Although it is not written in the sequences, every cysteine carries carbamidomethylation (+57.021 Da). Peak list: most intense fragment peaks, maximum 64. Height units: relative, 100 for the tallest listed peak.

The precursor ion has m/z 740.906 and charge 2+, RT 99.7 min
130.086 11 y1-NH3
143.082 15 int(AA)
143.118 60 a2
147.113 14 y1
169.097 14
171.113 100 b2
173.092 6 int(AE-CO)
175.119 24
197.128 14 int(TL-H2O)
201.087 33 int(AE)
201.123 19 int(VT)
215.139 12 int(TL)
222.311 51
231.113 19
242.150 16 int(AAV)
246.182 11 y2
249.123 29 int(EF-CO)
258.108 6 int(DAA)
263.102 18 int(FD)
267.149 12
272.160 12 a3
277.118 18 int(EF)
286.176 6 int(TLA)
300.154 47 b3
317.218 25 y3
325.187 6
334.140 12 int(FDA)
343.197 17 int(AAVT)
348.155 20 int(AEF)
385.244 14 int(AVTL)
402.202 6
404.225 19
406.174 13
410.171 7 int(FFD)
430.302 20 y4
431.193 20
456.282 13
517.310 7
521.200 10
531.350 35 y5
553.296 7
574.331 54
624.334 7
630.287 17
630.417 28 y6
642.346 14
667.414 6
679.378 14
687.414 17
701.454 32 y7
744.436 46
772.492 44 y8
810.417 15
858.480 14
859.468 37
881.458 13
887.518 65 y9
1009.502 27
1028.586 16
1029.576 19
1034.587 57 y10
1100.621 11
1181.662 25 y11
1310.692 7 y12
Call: VAEFFDAAVTLAVK (99%)
Intensity explained: 61%; Backbone bonds with an ion: 12 of 13; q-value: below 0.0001; Source protein: Serine hydroxymethyltransferase (KK1_036495, A0A151RHY4); Residues: 450-463; Order taken from the database: V1-A2
Apparently also in the isolation window: KVSGPVVVADGMAGAAMYELVR/3 at m/z 740.72, with y1 (175.119) | b7 (667.414) | y5 (679.378) | y6 (810.417) | y7 (881.458)

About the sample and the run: This sample is of Cajanus cajan origin. Recorded for this sample: material: leaf. Proteins were subjected to digestion with trypsin. The peptides were measured on Q Exactive HF.